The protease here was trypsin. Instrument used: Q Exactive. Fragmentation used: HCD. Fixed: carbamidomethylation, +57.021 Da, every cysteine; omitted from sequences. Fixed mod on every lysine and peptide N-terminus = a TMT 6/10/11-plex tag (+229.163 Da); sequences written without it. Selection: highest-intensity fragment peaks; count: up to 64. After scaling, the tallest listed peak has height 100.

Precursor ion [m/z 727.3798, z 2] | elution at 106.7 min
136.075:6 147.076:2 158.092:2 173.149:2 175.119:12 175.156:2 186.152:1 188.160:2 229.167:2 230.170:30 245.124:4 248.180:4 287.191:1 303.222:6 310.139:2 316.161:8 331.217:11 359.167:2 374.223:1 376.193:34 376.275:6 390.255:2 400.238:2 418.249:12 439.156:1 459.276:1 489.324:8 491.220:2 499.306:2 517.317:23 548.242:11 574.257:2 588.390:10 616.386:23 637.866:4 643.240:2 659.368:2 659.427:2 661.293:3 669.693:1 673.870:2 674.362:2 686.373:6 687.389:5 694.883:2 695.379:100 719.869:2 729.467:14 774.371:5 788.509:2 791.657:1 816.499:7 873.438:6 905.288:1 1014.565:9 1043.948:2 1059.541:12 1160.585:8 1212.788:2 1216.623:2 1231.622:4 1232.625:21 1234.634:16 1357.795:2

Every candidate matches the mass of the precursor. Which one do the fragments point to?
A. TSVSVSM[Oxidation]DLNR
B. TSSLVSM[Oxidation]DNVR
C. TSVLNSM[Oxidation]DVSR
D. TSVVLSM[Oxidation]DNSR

TSVVLSM[Oxidation]DNSR (D). Matched fragment ions of the b and y series: 4 for A, 3 for B, 4 for C and 9 for D.

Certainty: high, 99%
Ions assigned:
m/z 158.09: y_1-NH3
m/z 175.12: y_1
m/z 230.17: intact tag
m/z 245.12: y_2-NH3
m/z 303.22: a_1
m/z 331.22: b_1
m/z 359.17: y_3-NH3
m/z 376.19: y_3
m/z 390.26: a_2
m/z 400.24: b_2-H2O
m/z 418.25: b_2
m/z 489.32: a_3
m/z 491.22: y_4
m/z 499.31: b_3-H2O
m/z 517.32: b_3
m/z 574.26: y_5-CH4SO
m/z 588.39: a_4
m/z 616.39: b_4
m/z 661.29: y_6-CH4SO
m/z 695.38: p-CH4SO²⁺
m/z 729.47: b_5
m/z 774.37: y_7-CH4SO
m/z 788.51: a_6
m/z 816.50: b_6
m/z 873.44: y_8-CH4SO
m/z 1014.57: b_8-CH4SO
m/z 1059.54: y_10-CH4SO